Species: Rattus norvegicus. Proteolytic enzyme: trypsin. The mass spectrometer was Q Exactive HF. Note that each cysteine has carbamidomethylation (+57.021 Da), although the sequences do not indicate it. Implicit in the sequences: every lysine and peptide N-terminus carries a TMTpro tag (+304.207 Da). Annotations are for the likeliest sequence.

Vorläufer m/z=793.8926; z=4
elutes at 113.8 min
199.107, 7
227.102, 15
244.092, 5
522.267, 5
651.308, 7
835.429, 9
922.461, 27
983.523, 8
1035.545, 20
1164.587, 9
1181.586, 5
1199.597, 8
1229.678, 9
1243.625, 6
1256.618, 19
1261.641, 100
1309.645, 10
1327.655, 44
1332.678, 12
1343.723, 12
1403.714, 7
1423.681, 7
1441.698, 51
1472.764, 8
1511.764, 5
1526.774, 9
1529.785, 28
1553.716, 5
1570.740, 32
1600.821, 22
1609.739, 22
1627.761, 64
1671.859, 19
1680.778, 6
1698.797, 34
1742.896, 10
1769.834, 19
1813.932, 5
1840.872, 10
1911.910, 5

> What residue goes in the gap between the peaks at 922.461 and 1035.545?
The difference is 113.084, which corresponds to leucine or isoleucine (L/I), residue mass 113.084.

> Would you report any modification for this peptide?
Yes, the peptide has phosphorylation on S3.

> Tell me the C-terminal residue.
R (arginine).

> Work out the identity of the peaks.
* 522.27 = y4
* 651.31 = y5 +E
* 835.43 = y7 +AL
* 922.46 = y8 +S
* 1035.55 = y9 +L
* 1164.59 = y10 +E
* 1261.64 = y11 +P
* 1332.68 = y12 +A
* 1403.71 = y13 +A
* 983.52 = b5
* 1199.60 = b7 +SE
* 1256.62 = b8 +G
* 1327.66 = b9 +A
* 1441.70 = b10 +N
* 1570.74 = b11 +E
* 1627.76 = b12 +G
* 1698.80 = b13 +A
* 1769.83 = b14 +A
* 1840.87 = b15 +A
* 1911.91 = b16 +A
* 1243.63 = y11-H2O
* 1181.59 = b7-H2O
* 1229.68 = b9-H3PO4
* 1309.65 = b9-H2O
* 1343.72 = b10-H3PO4
* 1423.68 = b10-H2O
* 1472.76 = b11-H3PO4
* 1553.72 = b11-NH3
* 1529.79 = b12-H3PO4
* 1609.74 = b12-H2O
* 1600.82 = b13-H3PO4
* 1680.78 = b13-H2O
* 1671.86 = b14-H3PO4
* 1742.90 = b15-H3PO4
* 1813.93 = b16-H3PO4
* 199.11 = internal PE-CO
* 227.10 = internal PE
* 244.09 = internal NE

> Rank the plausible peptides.
#1 RLS(+79.97)LESEGANEGAAAAPELSALEEAFR [90%]
#2 RLSLES(+79.97)EGANEGAAAAPELSALEEAFR [5%]

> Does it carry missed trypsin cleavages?
1, on the C-terminal side of R1.

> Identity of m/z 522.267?
The peak at m/z 522.267 is y4: the last 4 residues (EAFR), charge 1+.